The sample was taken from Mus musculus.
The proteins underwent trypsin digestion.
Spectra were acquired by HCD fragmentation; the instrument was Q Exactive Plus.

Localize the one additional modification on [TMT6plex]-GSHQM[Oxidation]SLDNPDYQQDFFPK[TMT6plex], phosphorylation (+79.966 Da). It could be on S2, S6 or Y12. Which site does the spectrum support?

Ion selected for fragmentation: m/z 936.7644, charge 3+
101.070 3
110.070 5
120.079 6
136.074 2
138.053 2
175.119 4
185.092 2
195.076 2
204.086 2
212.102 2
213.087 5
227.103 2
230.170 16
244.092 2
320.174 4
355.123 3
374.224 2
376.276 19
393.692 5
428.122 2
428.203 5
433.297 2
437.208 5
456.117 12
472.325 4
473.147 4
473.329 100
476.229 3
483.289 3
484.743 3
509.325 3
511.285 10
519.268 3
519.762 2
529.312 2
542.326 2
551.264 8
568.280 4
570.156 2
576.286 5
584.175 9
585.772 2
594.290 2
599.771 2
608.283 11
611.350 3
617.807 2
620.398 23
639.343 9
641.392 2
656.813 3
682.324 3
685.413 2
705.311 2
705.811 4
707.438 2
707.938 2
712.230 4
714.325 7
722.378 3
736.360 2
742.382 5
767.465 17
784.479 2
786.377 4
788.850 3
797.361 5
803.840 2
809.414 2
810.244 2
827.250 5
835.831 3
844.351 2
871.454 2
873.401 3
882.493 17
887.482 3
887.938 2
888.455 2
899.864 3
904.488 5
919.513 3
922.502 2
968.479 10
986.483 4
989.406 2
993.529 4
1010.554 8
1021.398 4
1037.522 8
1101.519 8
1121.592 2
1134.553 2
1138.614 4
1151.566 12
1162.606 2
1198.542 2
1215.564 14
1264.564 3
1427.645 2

The modification must be on Y12, not on S6, to fit b8 2+ at 551.264, b9 2+ at 608.283 and b9 at 1215.564. The site that agrees with b3 at 511.285, b9 2+ at 608.283 and b9 at 1215.564 is Y12 and not S2. Answer: Y12 ([TMT6plex]-GSHQM[Oxidation]SLDNPDY[Phospho]QQDFFPK[TMT6plex]).

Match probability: 0.99
Assignments: 376.276 = y1 | 473.329 = y2 | 620.398 = y3 | 767.465 = y4 | 882.493 = y5 | 1010.554 = y6 | 1138.614 = y7 | 797.361 = y10 2+ | 374.224 = b2 | 511.285 = b3 | 639.343 = b4 | 320.174 = b4 2+ | 786.377 = b5 | 393.692 = b5 2+ | 873.401 = b6 | 437.208 = b6 2+ | 1101.519 = b8 | 551.264 = b8 2+ | 1215.564 = b9 | 608.283 = b9 2+ | 656.813 = b10 2+ | 1427.645 = b11 | 714.325 = b11 2+ | 899.864 = b13 2+ | 993.529 = y6-NH3 | 1121.592 = y7-NH3 | 682.324 = y8-H2O 2+ | 788.850 = y10-NH3 2+ | 722.378 = b5-CH4SO | 809.414 = b6-CH4SO | 428.203 = b6-H2O 2+ | 968.479 = b7-H2O | 484.743 = b7-H2O 2+ | 1037.522 = b8-CH4SO | 1151.566 = b9-CH4SO | 1198.542 = b9-NH3 | 599.771 = b9-NH3 2+ | 705.811 = b11-NH3 2+ | 483.289 = a3 | 611.350 = a4 | 185.092 = internal PD-CO | 212.102 = internal NP | 213.087 = internal PD | 244.092 = internal QD | 456.117 = internal PDY[Phospho] | 570.156 = internal NPDY[Phospho] | 584.175 = internal PDY[Phospho]Q | 712.230 = internal PDY[Phospho]QQ | 101.070 = immonium Q | 110.070 = immonium H | 120.079 = immonium F | 136.074 = immonium Y | 230.170 = tag ion